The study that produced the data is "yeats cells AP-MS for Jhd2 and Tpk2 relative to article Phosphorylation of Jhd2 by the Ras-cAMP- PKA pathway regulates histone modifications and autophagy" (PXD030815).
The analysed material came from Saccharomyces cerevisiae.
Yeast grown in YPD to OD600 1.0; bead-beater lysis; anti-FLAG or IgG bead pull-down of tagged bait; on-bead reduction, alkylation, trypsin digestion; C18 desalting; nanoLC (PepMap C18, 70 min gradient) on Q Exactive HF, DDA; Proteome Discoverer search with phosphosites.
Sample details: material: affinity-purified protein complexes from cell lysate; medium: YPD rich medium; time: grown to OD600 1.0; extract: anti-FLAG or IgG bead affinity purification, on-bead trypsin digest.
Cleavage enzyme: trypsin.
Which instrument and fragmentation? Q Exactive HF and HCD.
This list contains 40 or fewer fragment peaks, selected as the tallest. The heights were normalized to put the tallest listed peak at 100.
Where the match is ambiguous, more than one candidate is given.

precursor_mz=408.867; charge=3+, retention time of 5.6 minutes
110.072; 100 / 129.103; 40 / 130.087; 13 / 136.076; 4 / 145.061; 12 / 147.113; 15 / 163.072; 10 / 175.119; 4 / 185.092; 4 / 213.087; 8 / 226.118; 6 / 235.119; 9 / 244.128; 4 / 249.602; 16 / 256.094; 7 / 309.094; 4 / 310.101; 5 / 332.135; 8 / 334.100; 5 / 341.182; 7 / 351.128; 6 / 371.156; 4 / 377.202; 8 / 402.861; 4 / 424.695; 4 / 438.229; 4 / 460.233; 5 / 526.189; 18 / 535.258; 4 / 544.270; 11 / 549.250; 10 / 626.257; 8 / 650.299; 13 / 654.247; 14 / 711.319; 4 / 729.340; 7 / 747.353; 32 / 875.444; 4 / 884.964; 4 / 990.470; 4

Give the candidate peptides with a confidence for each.
HPDKPTGDTEK (prob. 99%)

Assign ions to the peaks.
147.113 -> y1 +K | 377.202 -> y3 +TE | 549.250 -> y5 +GD | 650.299 -> y6 +T | 747.353 -> y7 +P | 875.444 -> y8 +K | 438.229 -> y8^2 | 990.470 -> y9 +D | 544.270 -> y10^2 +P | 235.119 -> b2 +HP | 424.695 -> b8^2 | 129.103 -> y1-H2O | 130.087 -> y1-NH3 | 729.340 -> y7-H2O | 535.258 -> y10-H2O^2 | 332.135 -> b3-H2O | 460.233 -> b4-H2O | 402.861 -> prec-H2O^3 | 185.092 -> PD-CO internal | 213.087 -> PD internal | 244.128 -> DK internal | 341.182 -> PDK internal | 371.156 -> PTGD internal | 110.072 -> immonium H

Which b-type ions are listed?
b2 and b8.

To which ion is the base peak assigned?
Assignment for m/z 110.072: immonium H, i.e. the immonium ion of histidine.